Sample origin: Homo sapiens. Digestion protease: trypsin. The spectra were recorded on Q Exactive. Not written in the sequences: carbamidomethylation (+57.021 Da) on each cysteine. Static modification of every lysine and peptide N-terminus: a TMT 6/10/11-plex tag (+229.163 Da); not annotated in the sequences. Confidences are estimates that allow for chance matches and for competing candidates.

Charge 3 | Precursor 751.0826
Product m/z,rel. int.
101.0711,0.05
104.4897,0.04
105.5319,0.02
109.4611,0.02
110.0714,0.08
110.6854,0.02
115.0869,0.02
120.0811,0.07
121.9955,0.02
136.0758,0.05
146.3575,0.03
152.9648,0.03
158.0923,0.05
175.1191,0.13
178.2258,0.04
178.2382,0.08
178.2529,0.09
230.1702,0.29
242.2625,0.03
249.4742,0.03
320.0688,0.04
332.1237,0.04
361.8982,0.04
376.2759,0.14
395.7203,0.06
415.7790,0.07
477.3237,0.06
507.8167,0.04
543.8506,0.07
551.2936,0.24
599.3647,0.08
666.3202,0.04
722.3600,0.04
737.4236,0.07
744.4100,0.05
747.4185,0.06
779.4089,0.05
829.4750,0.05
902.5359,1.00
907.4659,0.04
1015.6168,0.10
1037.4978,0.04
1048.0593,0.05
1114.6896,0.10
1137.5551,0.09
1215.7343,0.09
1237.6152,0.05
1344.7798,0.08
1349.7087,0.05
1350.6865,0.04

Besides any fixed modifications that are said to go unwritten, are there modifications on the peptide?
Nope.

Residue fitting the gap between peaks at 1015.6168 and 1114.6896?
They sit 99.0728 apart, and that matches valine (V) (residue mass 99.0684).

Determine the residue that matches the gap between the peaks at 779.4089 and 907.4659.
Peak-to-peak difference 128.0570; matches glutamine (Q), residue mass 128.0586.

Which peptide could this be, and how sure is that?
AKEDIVTEQIDFSAAR (prob. 99%)

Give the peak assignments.
| m/z | ion |
|---|---|
| 101.0711 | imm(Q) |
| 120.0811 | imm(F) |
| 158.0923 | y1-NH3 |
| 175.1191 | y1 |
| 230.1702 | whole tag |
| 551.2936 | y5 |
| 599.3647 | b7-H2O++ |
| 666.3202 | y6 |
| 779.4089 | y7 |
| 902.5359 | b4 |
| 907.4659 | y8 |
| 1015.6168 | b5 |
| 1114.6896 | b6 |
| 1137.5551 | y10 |
| 1215.7343 | b7 |
| 1344.7798 | b8 |
| 1349.7087 | y12 |

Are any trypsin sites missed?
Missed cleavage count: 1; located after K2.

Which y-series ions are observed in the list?
y1, y5, y6, y7, y8, y10 and y12.

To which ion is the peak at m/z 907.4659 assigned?
The m/z 907.4659 peak is y8, meaning the last 8 residues (QIDFSAAR), charge 1+.